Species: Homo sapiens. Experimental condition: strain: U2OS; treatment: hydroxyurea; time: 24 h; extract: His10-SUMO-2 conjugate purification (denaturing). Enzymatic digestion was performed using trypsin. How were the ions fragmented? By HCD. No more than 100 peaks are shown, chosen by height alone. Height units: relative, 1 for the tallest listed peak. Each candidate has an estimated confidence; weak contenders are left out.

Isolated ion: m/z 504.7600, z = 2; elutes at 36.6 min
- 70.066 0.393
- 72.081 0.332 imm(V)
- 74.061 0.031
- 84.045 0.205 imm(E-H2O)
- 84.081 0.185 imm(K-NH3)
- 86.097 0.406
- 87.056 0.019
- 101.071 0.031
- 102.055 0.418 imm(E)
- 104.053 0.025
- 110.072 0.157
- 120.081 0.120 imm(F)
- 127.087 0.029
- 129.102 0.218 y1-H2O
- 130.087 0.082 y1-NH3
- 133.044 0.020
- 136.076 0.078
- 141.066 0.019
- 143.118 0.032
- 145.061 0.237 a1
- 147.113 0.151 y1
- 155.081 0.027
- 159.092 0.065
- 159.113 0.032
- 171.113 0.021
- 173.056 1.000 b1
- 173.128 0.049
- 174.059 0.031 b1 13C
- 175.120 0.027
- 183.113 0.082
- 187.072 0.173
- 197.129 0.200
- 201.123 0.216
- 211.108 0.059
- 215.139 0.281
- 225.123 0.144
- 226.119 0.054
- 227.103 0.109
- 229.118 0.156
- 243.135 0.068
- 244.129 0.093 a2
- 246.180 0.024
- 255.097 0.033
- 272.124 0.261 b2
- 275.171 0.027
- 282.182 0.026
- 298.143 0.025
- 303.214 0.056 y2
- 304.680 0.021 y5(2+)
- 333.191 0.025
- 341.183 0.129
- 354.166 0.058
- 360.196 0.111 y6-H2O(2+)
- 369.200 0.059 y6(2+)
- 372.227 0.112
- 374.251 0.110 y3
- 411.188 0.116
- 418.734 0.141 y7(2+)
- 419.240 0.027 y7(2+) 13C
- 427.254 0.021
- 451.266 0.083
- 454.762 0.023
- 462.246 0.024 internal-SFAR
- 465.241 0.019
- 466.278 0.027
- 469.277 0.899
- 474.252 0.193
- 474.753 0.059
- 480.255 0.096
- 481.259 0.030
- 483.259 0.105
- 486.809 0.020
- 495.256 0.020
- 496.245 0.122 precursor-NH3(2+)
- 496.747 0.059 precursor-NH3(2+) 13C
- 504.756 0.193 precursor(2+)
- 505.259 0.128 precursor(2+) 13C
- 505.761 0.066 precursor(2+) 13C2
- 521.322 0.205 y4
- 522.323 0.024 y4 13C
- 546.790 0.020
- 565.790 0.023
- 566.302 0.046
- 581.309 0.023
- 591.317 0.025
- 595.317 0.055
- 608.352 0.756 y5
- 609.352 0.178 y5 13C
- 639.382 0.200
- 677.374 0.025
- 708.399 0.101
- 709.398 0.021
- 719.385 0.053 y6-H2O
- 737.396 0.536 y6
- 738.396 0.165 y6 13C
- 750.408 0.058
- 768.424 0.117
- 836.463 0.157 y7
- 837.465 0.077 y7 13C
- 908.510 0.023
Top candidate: (carb)-EVESFARK (0.99)
Calculated mass: 1007.5036 Da; Species: Homo sapiens; Stretches of unproven order: none